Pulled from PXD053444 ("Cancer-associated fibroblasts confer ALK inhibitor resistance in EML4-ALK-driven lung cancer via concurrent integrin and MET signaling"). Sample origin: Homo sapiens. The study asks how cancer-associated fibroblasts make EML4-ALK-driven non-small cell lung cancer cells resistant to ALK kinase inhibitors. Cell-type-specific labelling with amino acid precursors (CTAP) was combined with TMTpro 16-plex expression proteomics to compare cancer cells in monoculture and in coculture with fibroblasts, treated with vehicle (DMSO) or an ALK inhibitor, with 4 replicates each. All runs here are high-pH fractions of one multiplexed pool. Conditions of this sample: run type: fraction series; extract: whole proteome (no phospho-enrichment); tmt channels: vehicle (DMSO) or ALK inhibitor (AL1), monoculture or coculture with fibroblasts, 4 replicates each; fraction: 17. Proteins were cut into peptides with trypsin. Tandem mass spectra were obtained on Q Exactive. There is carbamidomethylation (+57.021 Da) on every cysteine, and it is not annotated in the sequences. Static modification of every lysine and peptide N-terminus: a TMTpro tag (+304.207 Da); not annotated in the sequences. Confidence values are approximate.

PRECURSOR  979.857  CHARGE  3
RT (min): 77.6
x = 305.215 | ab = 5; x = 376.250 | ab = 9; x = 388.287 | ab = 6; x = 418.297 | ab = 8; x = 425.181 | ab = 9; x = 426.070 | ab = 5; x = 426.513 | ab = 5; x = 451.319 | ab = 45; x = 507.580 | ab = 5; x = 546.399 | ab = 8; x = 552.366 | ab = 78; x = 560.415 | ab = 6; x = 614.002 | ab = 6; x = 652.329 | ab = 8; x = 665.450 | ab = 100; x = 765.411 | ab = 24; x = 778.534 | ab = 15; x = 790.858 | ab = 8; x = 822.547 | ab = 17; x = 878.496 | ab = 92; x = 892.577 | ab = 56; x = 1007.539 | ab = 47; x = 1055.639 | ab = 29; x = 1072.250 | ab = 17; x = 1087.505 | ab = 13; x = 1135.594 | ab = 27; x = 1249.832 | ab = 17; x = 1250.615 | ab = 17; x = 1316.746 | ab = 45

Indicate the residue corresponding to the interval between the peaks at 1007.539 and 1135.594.
The match is glutamine (Q): gap 128.055, residue mass 128.059.

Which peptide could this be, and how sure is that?
AEM(+15.99)IIEQNTDGVNFYNILTK
How sure: very high

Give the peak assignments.
- 305.22: intact tag
- 376.25: b1
- 425.18: internal-NFY
- 451.32: y1
- 552.37: y2
- 652.33: b3
- 665.45: y3
- 765.41: b4
- 778.53: y4
- 878.50: b5
- 892.58: y5
- 1007.54: b6
- 1055.64: y6
- 1135.59: b7
- 1316.75: y8

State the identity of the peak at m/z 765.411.
For m/z 765.411, the assignment is b4: the first 4 residues (AEMI), charge 1+.

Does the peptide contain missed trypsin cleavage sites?
It has none.

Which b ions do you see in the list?
b1, b3, b4, b5, b6 and b7.